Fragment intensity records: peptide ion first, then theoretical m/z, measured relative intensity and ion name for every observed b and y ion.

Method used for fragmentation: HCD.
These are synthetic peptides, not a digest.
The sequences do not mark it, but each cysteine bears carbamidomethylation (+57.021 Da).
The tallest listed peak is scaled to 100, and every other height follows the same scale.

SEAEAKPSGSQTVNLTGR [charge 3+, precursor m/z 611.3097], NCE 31
m/z:175.119 | I:10 | assignment:y1;
m/z:217.082 | I:87 | assignment:b2;
m/z:232.140 | I:9 | assignment:y2;
m/z:288.119 | I:23 | assignment:b3;
m/z:330.195 | I:2 | assignment:y6 2+;
m/z:333.188 | I:22 | assignment:y3;
m/z:417.162 | I:10 | assignment:b4;
m/z:446.272 | I:20 | assignment:y4;
m/z:488.199 | I:8 | assignment:b5;
m/z:560.315 | I:100 | assignment:y5;
m/z:587.273 | I:6 | assignment:b12 2+;
m/z:608.818 | I:23 | assignment:y12 2+;
m/z:616.294 | I:7 | assignment:b6;
m/z:659.383 | I:47 | assignment:y6;
m/z:672.865 | I:15 | assignment:y13 2+;
m/z:708.384 | I:15 | assignment:y14 2+;
m/z:713.346 | I:9 | assignment:b7;
m/z:750.370 | I:2 | assignment:b15 2+;
m/z:760.431 | I:48 | assignment:y7;
m/z:772.905 | I:12 | assignment:y15 2+;
m/z:808.424 | I:46 | assignment:y16 2+;
m/z:857.400 | I:5 | assignment:b9;
m/z:888.490 | I:4 | assignment:y8;
m/z:944.432 | I:4 | assignment:b10;
m/z:1032.543 | I:5 | assignment:y10;
m/z:1072.491 | I:6 | assignment:b11;
m/z:1119.575 | I:4 | assignment:y11;
m/z:1173.538 | I:4 | assignment:b12;
m/z:1216.628 | I:63 | assignment:y12

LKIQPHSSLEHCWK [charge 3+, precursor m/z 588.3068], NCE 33
m/z:147.113 | I:16 | assignment:y1;
m/z:242.186 | I:24 | assignment:b2;
m/z:315.644 | I:4 | assignment:y4 2+;
m/z:333.192 | I:13 | assignment:y2;
m/z:355.270 | I:9 | assignment:b3;
m/z:359.224 | I:3 | assignment:b6 2+;
m/z:446.256 | I:3 | assignment:b8 2+;
m/z:493.223 | I:18 | assignment:y3;
m/z:523.740 | I:7 | assignment:y8 2+;
m/z:592.269 | I:28 | assignment:y9 2+;
m/z:630.282 | I:16 | assignment:y4;
m/z:640.796 | I:100 | assignment:y10 2+;
m/z:704.825 | I:4 | assignment:y11 2+;
m/z:759.324 | I:9 | assignment:y5;
m/z:761.367 | I:41 | assignment:y12 2+;
m/z:825.414 | I:24 | assignment:y13 2+;
m/z:872.408 | I:7 | assignment:y6;
m/z:959.440 | I:15 | assignment:y7;
m/z:1046.472 | I:35 | assignment:y8;
m/z:1183.531 | I:9 | assignment:y9;
m/z:1280.584 | I:32 | assignment:y10

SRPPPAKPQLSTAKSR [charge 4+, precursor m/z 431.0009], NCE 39
m/z:175.119 | I:69 | assignment:y1;
m/z:244.140 | I:95 | assignment:b2;
m/z:262.151 | I:46 | assignment:y2;
m/z:329.858 | I:23 | assignment:y9 3+;
m/z:341.193 | I:100 | assignment:b3;
m/z:390.246 | I:45 | assignment:y3;
m/z:461.283 | I:38 | assignment:y4;
m/z:494.283 | I:38 | assignment:y9 2+;
m/z:562.331 | I:42 | assignment:y5;
m/z:606.336 | I:84 | assignment:b6;
m/z:649.363 | I:66 | assignment:y6;
m/z:734.431 | I:24 | assignment:b7;
m/z:762.447 | I:77 | assignment:y7;
m/z:890.505 | I:34 | assignment:y8;
m/z:987.558 | I:34 | assignment:y9

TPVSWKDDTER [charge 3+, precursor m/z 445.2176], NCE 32
m/z:175.119 | I:15 | assignment:y1;
m/z:199.108 | I:14 | assignment:b2;
m/z:298.176 | I:1 | assignment:b3;
m/z:304.162 | I:3 | assignment:y2;
m/z:382.183 | I:18 | assignment:y6 2+;
m/z:385.208 | I:3 | assignment:b4;
m/z:405.209 | I:23 | assignment:y3;
m/z:475.222 | I:17 | assignment:y7 2+;
m/z:518.738 | I:100 | assignment:y8 2+;
m/z:520.236 | I:21 | assignment:y4;
m/z:568.273 | I:59 | assignment:y9 2+;
m/z:616.799 | I:31 | assignment:y10 2+;
m/z:635.263 | I:59 | assignment:y5;
m/z:763.358 | I:38 | assignment:y6;
m/z:949.437 | I:8 | assignment:y7;
m/z:1036.469 | I:11 | assignment:y8;
m/z:1135.538 | I:2 | assignment:y9

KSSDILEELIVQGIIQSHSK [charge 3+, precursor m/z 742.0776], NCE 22
m/z:147.113 | I:13 | assignment:y1;
m/z:216.134 | I:17 | assignment:b2;
m/z:234.145 | I:26 | assignment:y2;
m/z:371.204 | I:12 | assignment:y3;
m/z:406.735 | I:9 | assignment:y7 2+;
m/z:418.193 | I:16 | assignment:b4;
m/z:435.246 | I:29 | assignment:y8 2+;
m/z:451.727 | I:15 | assignment:b8 2+;
m/z:458.236 | I:39 | assignment:y4;
m/z:499.275 | I:54 | assignment:y9 2+;
m/z:508.269 | I:52 | assignment:b9 2+;
m/z:548.809 | I:64 | assignment:y10 2+;
m/z:564.811 | I:80 | assignment:b10 2+;
m/z:586.294 | I:39 | assignment:y5;
m/z:605.351 | I:24 | assignment:y11 2+;
m/z:614.345 | I:62 | assignment:b11 2+;
m/z:644.361 | I:18 | assignment:b6;
m/z:661.893 | I:11 | assignment:y12 2+;
m/z:678.374 | I:20 | assignment:b12 2+;
m/z:699.378 | I:71 | assignment:y6;
m/z:706.885 | I:61 | assignment:b13 2+;
m/z:726.414 | I:16 | assignment:y13 2+;
m/z:763.427 | I:27 | assignment:b14 2+;
m/z:812.462 | I:29 | assignment:y7;
m/z:847.478 | I:19 | assignment:y15 2+;
m/z:869.484 | I:97 | assignment:y8;
m/z:902.447 | I:32 | assignment:b8;
m/z:996.044 | I:18 | assignment:b18 2+;
m/z:997.543 | I:63 | assignment:y9;
m/z:1005.049 | I:27 | assignment:y18 2+;
m/z:1015.531 | I:55 | assignment:b9;
m/z:1048.565 | I:100 | assignment:y19 2+;
m/z:1096.611 | I:29 | assignment:y10;
m/z:1128.615 | I:66 | assignment:b10;
m/z:1227.683 | I:23 | assignment:b11

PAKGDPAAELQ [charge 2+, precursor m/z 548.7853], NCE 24
m/z:147.076 | I:100 | assignment:y1;
m/z:169.097 | I:4 | assignment:b2;
m/z:260.160 | I:62 | assignment:y2;
m/z:297.192 | I:6 | assignment:b3;
m/z:319.169 | I:1 | assignment:b7 2+;
m/z:354.214 | I:1 | assignment:b4;
m/z:354.687 | I:6 | assignment:b8 2+;
m/z:389.203 | I:9 | assignment:y3;
m/z:419.209 | I:57 | assignment:b9 2+;
m/z:460.240 | I:7 | assignment:y4;
m/z:469.241 | I:36 | assignment:b5;
m/z:475.751 | I:68 | assignment:b10 2+;
m/z:531.277 | I:3 | assignment:y5;
m/z:566.293 | I:2 | assignment:b6;
m/z:628.330 | I:26 | assignment:y6;
m/z:637.330 | I:12 | assignment:b7;
m/z:708.367 | I:24 | assignment:b8;
m/z:743.357 | I:1 | assignment:y7;
m/z:800.378 | I:2 | assignment:y8;
m/z:837.410 | I:77 | assignment:b9;
m/z:928.473 | I:3 | assignment:y9;
m/z:950.494 | I:83 | assignment:b10;
m/z:999.511 | I:2 | assignment:y10

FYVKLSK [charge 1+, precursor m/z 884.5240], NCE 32
m/z:147.113 | I:2 | assignment:y1;
m/z:234.145 | I:7 | assignment:y2;
m/z:311.139 | I:73 | assignment:b2;
m/z:347.229 | I:16 | assignment:y3;
m/z:410.207 | I:43 | assignment:b3;
m/z:475.324 | I:49 | assignment:y4;
m/z:538.302 | I:27 | assignment:b4;
m/z:574.392 | I:27 | assignment:y5;
m/z:651.386 | I:100 | assignment:b5;
m/z:737.456 | I:4 | assignment:y6;
m/z:738.419 | I:47 | assignment:b6

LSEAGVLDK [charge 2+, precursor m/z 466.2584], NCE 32
m/z:147.113 | I:37 | assignment:y1;
m/z:201.123 | I:56 | assignment:b2;
m/z:262.140 | I:55 | assignment:y2;
m/z:266.160 | I:1 | assignment:y5 2+;
m/z:301.679 | I:1 | assignment:y6 2+;
m/z:330.166 | I:4 | assignment:b3;
m/z:366.200 | I:1 | assignment:y7 2+;
m/z:375.224 | I:84 | assignment:y3;
m/z:401.203 | I:3 | assignment:b4;
m/z:409.716 | I:1 | assignment:y8 2+;
m/z:458.225 | I:2 | assignment:b5;
m/z:474.292 | I:10 | assignment:y4;
m/z:531.314 | I:47 | assignment:y5;
m/z:557.293 | I:4 | assignment:b6;
m/z:602.351 | I:67 | assignment:y6;
m/z:731.393 | I:58 | assignment:y7;
m/z:818.425 | I:100 | assignment:y8

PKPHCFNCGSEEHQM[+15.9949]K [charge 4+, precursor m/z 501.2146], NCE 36
m/z:147.113 | I:42 | assignment:y1;
m/z:226.155 | I:100 | assignment:b2;
m/z:280.136 | I:14 | assignment:y4 2+;
m/z:294.148 | I:44 | assignment:y2;
m/z:310.652 | I:19 | assignment:b5 2+;
m/z:384.187 | I:17 | assignment:b6 2+;
m/z:422.207 | I:19 | assignment:y3;
m/z:441.208 | I:15 | assignment:b7 2+;
m/z:481.206 | I:12 | assignment:y8 2+;
m/z:549.734 | I:12 | assignment:b9 2+;
m/z:559.266 | I:43 | assignment:y4;
m/z:560.550 | I:14 | assignment:y13 3+;
m/z:561.221 | I:18 | assignment:y9 2+;
m/z:592.901 | I:14 | assignment:y14 3+;
m/z:688.308 | I:20 | assignment:y5;
m/z:722.293 | I:12 | assignment:b12 2+;
m/z:904.383 | I:15 | assignment:y7;
m/z:961.404 | I:40 | assignment:y8;
m/z:1121.435 | I:13 | assignment:y9

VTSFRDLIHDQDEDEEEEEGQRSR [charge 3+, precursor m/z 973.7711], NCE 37
m/z:175.119 | I:26 | assignment:y1;
m/z:201.123 | I:11 | assignment:b2;
m/z:209.630 | I:2 | assignment:y3 2+;
m/z:262.151 | I:23 | assignment:y2;
m/z:273.659 | I:3 | assignment:y4 2+;
m/z:288.155 | I:2 | assignment:b3;
m/z:302.170 | I:46 | assignment:y5 2+;
m/z:366.691 | I:34 | assignment:y6 2+;
m/z:418.252 | I:4 | assignment:y3;
m/z:431.212 | I:30 | assignment:y7 2+;
m/z:435.224 | I:1 | assignment:b4;
m/z:495.734 | I:32 | assignment:y8 2+;
m/z:535.293 | I:7 | assignment:b9 2+;
m/z:546.311 | I:2 | assignment:y4;
m/z:560.255 | I:26 | assignment:y9 2+;
m/z:591.325 | I:12 | assignment:b5;
m/z:592.807 | I:18 | assignment:b10 2+;
m/z:603.332 | I:17 | assignment:y5;
m/z:624.776 | I:100 | assignment:y10 2+;
m/z:656.836 | I:8 | assignment:b11 2+;
m/z:682.290 | I:19 | assignment:y11 2+;
m/z:706.352 | I:36 | assignment:b6;
m/z:714.349 | I:20 | assignment:b12 2+;
m/z:732.375 | I:10 | assignment:y6;
m/z:746.811 | I:59 | assignment:y12 2+;
m/z:778.871 | I:5 | assignment:b13 2+;
m/z:804.324 | I:6 | assignment:y13 2+;
m/z:819.436 | I:29 | assignment:b7;
m/z:836.384 | I:13 | assignment:b14 2+;
m/z:861.417 | I:6 | assignment:y7;
m/z:868.354 | I:42 | assignment:y14 2+;
m/z:900.905 | I:7 | assignment:b15 2+;
m/z:925.867 | I:14 | assignment:y15 2+;
m/z:932.520 | I:59 | assignment:b8;
m/z:990.460 | I:5 | assignment:y8;
m/z:994.397 | I:26 | assignment:y16 2+;
m/z:1029.948 | I:2 | assignment:b17 2+;
m/z:1050.939 | I:10 | assignment:y17 2+;
m/z:1069.579 | I:14 | assignment:b9;
m/z:1107.481 | I:9 | assignment:y18 2+;
m/z:1119.503 | I:3 | assignment:y9;
m/z:1164.994 | I:8 | assignment:y19 2+;
m/z:1184.606 | I:43 | assignment:b10;
m/z:1248.545 | I:6 | assignment:y10;
m/z:1312.664 | I:2 | assignment:b11;
m/z:1329.581 | I:3 | assignment:b22 2+;
m/z:1360.095 | I:1 | assignment:y22 2+;
m/z:1373.097 | I:2 | assignment:b23 2+;
m/z:1427.691 | I:16 | assignment:b12;
m/z:1492.615 | I:4 | assignment:y12;
m/z:1607.642 | I:1 | assignment:y13;
m/z:1671.761 | I:10 | assignment:b14;
m/z:1735.700 | I:1 | assignment:y14;
m/z:1800.803 | I:1 | assignment:b15